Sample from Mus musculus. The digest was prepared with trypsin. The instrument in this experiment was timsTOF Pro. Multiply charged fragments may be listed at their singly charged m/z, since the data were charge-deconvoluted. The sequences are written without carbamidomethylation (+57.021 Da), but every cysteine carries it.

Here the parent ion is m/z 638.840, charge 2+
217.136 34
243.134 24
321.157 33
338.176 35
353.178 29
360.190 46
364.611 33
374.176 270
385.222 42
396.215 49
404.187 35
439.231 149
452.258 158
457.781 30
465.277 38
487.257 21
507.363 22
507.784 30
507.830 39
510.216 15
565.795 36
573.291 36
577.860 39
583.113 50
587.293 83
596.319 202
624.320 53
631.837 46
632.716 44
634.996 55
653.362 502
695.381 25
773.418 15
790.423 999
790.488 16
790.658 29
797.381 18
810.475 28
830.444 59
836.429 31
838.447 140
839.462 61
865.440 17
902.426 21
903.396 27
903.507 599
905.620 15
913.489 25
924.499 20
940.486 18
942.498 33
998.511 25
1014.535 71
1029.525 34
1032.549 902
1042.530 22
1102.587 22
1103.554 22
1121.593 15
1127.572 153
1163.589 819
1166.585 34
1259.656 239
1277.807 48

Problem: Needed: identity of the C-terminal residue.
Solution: Arginine, i.e. R.

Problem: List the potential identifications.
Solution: IMELHK(hib)TYR [probable, 90%]

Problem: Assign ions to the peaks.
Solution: 790.423 = y5+, 1032.549 = y7+, 1163.589 = y8+, 903.507 = y6+, 653.362 = y4+, 374.176 = b3+, 596.319 = a5+, 452.258 = y6++, 439.231 = y3+, 838.447 = b6+, 1014.535 = y7-H2O+, 624.320 = b5+, 573.291 = y8-H2O++, 217.136 = a2+, 321.157 = y2-NH3+, 243.134 = internal EL, 487.257 = b4+

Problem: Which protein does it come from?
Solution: Band 4.1-like protein 1 (Epb41l1, Q9Z2H5), residues 254 to 262.